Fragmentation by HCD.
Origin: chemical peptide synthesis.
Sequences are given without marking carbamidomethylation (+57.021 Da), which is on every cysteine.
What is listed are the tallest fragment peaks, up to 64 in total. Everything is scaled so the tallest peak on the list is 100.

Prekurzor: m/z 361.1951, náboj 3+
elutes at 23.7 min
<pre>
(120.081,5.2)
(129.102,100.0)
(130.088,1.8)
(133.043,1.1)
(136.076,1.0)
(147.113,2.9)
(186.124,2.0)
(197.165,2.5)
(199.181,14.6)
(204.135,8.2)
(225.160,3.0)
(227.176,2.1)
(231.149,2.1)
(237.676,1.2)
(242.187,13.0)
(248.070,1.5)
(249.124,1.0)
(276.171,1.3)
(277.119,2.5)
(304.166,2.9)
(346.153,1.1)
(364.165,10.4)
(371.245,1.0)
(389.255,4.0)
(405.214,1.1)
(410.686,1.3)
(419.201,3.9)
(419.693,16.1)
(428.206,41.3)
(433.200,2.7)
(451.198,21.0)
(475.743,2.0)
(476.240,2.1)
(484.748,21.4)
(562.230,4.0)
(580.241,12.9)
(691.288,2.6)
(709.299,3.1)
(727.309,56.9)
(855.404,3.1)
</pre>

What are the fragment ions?
120.08 → immonium F
129.10 → y1-H2O
130.09 → y1-NH3
133.04 → immonium C(cam)
147.11 → y1
186.12 → y2-H2O
199.18 → a2
204.14 → y2
227.18 → b2
242.19 → internal LK
248.07 → internal SC
249.12 → internal FE-CO
276.17 → internal KF
277.12 → internal FE
346.15 → y3-H2O
364.17 → y3
389.26 → internal LKF
405.21 → internal KFE
419.20 → y7-H2O 2+
419.69 → y7-NH3 2+
428.21 → y7 2+
451.20 → y4
475.74 → y8-H2O 2+
476.24 → y8-NH3 2+
484.75 → y8 2+
562.23 → y5-H2O
580.24 → y5
709.30 → y6-H2O
727.31 → y6
855.40 → y7

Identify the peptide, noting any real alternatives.
LLKFESCGK (0.99)

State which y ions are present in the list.
y1, y2, y3, y4, y5, y6, y7 and y8.

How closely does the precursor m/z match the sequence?
Compared with the calculated m/z (361.1952), the error amounts to -0.3 ppm.

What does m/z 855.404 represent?
At m/z 855.404: y7, corresponding to the last 7 residues (KFESCGK), charge 1+.